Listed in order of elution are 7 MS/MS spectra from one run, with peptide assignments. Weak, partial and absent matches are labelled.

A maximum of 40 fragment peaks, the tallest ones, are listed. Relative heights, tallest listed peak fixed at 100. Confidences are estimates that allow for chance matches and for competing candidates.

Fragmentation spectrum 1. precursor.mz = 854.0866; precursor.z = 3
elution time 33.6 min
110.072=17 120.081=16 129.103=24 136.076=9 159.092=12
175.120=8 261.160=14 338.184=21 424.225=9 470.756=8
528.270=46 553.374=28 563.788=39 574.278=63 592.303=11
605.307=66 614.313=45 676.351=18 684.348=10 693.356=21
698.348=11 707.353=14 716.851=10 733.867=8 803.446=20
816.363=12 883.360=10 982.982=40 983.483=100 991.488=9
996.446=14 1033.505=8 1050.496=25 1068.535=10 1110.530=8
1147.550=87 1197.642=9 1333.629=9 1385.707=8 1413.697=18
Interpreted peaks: {"261.160": "y2", "693.356": "y6", "1050.496": "y9", "1147.550": "y10", "574.278": "y10 2+", "1333.629": "y11", "803.446": "b7", "470.756": "b8 2+", "528.270": "b9 2+", "563.788": "b10 2+", "614.313": "b11 2+", "1413.697": "b12", "707.353": "b12 2+", "129.103": "y1-H2O", "605.307": "b11-H2O 2+", "698.348": "b12-H2O 2+", "1385.707": "a12", "110.072": "imm(H)", "120.081": "imm(F)", "159.092": "imm(W)"}
Proposed peptide: ERTVVFAHDATWPPMEFVDANK
Estimated probability: 0.90
Modified residues: none
Calculated monoisotopic mass: 2559.2216 Da
Precursor mass error: +6.4 ppm
Bond coverage: 9 of 21
Termini: one end was not made by the enzyme

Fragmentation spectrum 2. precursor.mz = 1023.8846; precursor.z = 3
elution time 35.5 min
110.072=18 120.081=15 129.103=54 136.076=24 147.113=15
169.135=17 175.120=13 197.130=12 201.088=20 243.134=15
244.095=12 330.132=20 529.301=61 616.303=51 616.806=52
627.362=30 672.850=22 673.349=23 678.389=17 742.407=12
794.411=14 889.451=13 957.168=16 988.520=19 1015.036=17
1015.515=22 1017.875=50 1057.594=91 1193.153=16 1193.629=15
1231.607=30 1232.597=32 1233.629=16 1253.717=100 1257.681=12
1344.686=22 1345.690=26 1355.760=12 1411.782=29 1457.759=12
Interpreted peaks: {"147.113": "y1", "1057.594": "y10", "529.301": "y10 2+", "1253.717": "y12", "627.362": "y12 2+", "1411.782": "y14", "201.088": "b2", "330.132": "b3", "889.451": "b8", "988.520": "b9", "1231.607": "b11", "616.303": "b11 2+", "1344.686": "b12", "672.850": "b12 2+", "1457.759": "b13", "129.103": "y1-H2O", "1017.875": "parent-NH3 3+", "169.135": "internal PV-CO", "197.130": "internal PV", "243.134": "internal EL", "244.095": "internal NE", "120.081": "imm(F)", "616.806": "b11 2+ M+1", "673.349": "b12 2+ M+1", "1345.690": "b12 M+1"}
Proposed peptide: AEELNKGFVNEIIEAGTPVPGEKEVASLK as its M+1 isotope
Estimated probability: 0.90
Modified residues: none
Calculated monoisotopic mass: 3067.6077 Da
Bond coverage: 11 of 28

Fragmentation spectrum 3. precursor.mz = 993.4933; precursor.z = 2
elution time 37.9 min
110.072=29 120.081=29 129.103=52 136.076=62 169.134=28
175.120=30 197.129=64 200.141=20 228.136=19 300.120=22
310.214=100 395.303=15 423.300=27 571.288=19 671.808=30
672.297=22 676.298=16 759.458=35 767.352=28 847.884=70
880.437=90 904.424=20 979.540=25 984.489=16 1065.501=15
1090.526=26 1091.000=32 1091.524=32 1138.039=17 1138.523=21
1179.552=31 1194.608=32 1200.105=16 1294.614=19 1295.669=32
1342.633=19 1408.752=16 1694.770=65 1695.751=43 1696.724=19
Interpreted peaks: {"175.120": "y1", "759.458": "y6", "979.540": "y8", "1194.608": "y10", "1295.669": "y11", "1408.752": "y12", "672.297": "b7-H2O", "984.489": "parent-NH3 2+", "120.081": "imm(F)", "136.076": "imm(Y)"}
Proposed peptide: SSEAAMLTSQGYPLLFNR as its M+1 isotope
Estimated probability: 0.65
Other possibilities: other (prob. 0.35)

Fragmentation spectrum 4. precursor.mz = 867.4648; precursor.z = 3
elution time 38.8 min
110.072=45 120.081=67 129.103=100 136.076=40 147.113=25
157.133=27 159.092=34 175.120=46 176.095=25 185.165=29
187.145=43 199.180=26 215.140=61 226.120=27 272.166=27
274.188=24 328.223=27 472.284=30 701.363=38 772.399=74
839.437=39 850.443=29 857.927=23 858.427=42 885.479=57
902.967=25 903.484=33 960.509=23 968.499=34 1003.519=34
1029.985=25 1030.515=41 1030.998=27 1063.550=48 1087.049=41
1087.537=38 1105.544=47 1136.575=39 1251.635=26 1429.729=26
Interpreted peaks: {"147.113": "y1", "187.145": "y3 2+", "772.399": "y15 2+", "858.427": "y17 2+", "1029.985": "y20 2+", "215.140": "b2", "328.223": "b3", "129.103": "y1-H2O"}
Proposed peptide: TLIVLDEVDGLSGNDDRGGVAEIIK as its M+2 isotope
Estimated probability: 0.75
Other possibilities: other (prob. 0.25)

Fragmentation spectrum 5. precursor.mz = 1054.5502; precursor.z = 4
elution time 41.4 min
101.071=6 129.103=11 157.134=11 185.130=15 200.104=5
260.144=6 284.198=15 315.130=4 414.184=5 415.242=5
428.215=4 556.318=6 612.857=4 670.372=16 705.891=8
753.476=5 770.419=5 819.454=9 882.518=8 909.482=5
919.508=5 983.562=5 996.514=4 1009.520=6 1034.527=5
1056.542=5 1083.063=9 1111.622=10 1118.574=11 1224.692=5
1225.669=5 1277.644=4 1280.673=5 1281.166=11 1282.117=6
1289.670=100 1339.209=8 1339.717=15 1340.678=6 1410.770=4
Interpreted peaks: {"919.508": "y8", "1034.527": "y9", "1277.644": "y11", "909.482": "y16 2+", "1009.520": "y18 2+", "1083.063": "y19 2+", "1118.574": "y20 2+", "185.130": "b2", "284.198": "b3", "415.242": "b4", "753.476": "b7", "882.518": "b8", "983.562": "b9", "1111.622": "b10", "556.318": "b10 2+", "1224.692": "b11", "612.857": "b11 2+", "670.372": "b12 2+", "1410.770": "b13", "705.891": "b13 2+", "819.454": "b15 2+", "1289.670": "b35 3+", "129.103": "y1-H2O", "157.134": "a2", "200.104": "internal AQ", "260.144": "internal MK", "315.130": "internal DAQ", "428.215": "internal QLDA", "101.071": "imm(Q)"}
Proposed peptide: ALVMKPIETQLDAQVP[+15.9949]NLAFAEENIAIKDDLMGRDSLK as its M+2 isotope
Estimated probability: 0.90
Modified residues: oxidation on P16
Calculated monoisotopic mass: 4212.1810 Da
Bond coverage: 19 of 37

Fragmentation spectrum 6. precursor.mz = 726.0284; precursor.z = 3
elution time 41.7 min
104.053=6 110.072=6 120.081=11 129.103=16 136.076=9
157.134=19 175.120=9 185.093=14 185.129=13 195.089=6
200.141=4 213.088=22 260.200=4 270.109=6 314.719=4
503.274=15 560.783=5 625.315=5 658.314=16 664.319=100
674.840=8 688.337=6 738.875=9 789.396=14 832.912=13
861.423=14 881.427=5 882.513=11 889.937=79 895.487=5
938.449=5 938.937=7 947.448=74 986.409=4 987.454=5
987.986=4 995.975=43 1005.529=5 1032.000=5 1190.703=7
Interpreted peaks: {"175.120": "y1", "314.719": "y5 2+", "1005.529": "y8", "503.274": "y8 2+", "560.783": "y9 2+", "625.315": "y10 2+", "674.840": "y11 2+", "738.875": "y12 2+", "789.396": "y13 2+", "832.912": "y14 2+", "861.423": "y15 2+", "889.937": "y16 2+", "947.448": "y17 2+", "995.975": "y18 2+", "664.319": "y18 3+", "185.129": "b2", "881.427": "y16-NH3 2+", "938.449": "y17-H2O 2+", "938.937": "y17-NH3 2+", "987.454": "y18-NH3 2+", "157.134": "a2", "185.093": "internal PD-CO", "213.088": "internal PD", "270.109": "internal PDG", "104.053": "imm(M)"}
Proposed peptide: LAPDGGSTQVEDMMDRLLAR as its M+1 isotope
Estimated probability: 0.99
Modified residues: none
Calculated monoisotopic mass: 2174.0460 Da
Bond coverage: 13 of 19

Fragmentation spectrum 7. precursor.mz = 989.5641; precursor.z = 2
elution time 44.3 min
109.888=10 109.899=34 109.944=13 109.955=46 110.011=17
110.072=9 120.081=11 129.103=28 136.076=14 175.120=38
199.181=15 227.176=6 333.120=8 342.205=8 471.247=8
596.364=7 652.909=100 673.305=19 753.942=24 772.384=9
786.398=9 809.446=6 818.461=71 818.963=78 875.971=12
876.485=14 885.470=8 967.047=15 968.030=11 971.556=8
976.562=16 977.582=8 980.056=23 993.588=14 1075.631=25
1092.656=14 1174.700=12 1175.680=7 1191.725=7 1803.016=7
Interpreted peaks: {"175.120": "y1", "993.588": "y8", "1092.656": "y9", "1191.725": "y10", "596.364": "y10 2+", "652.909": "y11 2+", "753.942": "y13 2+", "818.461": "y14 2+", "875.971": "y15 2+", "227.176": "b2", "342.205": "b3", "471.247": "b4", "673.305": "b6", "786.398": "b7", "885.470": "b8", "1803.016": "b16", "976.562": "y8-NH3", "1075.631": "y9-NH3", "1174.700": "y10-NH3", "809.446": "y14-H2O 2+", "199.181": "a2", "980.056": "parent-H2O 2+", "136.076": "imm(Y)", "818.963": "y14 2+ M+1"}
Proposed peptide: LIDESDLVVTTYALLRR as its M+1 isotope
Estimated probability: 0.99
Modified residues: none
Calculated monoisotopic mass: 1976.0942 Da
Bond coverage: 8 of 16

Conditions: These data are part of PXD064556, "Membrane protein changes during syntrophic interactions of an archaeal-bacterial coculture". The study covers Nitratidesulfovibrio vulgaris str. Hildenborough and Methanococcus maripaludis S2. Sample conditions: material: whole cells; medium: CCMA medium, anaerobic, 37 °C; time: stationary phase. The digesting enzyme was trypsin. Spectra were acquired by HCD fragmentation; the instrument was Orbitrap Exploris 480.